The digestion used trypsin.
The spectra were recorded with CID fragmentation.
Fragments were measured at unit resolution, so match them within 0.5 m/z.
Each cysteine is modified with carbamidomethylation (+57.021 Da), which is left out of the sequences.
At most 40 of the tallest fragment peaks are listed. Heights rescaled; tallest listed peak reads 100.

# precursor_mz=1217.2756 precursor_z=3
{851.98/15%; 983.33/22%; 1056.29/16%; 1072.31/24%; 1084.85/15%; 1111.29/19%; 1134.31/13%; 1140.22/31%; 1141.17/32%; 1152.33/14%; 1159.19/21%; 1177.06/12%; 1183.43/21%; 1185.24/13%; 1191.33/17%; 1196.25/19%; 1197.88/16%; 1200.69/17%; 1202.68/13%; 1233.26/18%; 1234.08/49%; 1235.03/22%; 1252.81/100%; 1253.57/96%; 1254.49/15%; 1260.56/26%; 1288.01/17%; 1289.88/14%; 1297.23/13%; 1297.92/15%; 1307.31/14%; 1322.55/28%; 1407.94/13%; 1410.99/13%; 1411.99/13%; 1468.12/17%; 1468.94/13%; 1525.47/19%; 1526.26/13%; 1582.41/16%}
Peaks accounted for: 851.98 is y13++; 1140.22 is y19++; 1233.26 is y21++; 1297.23 is y22++; 1410.99 is y24++; 1468.12 is y25++; 1159.19 is y30+++
Plausible peptides:
1) SSIAELNNNIQSVSDTSSVTFQYLTLLKDM[Oxidation]WK selected as M+1 | about even
Neutral mass: 3648.805 Da (M+1 peak)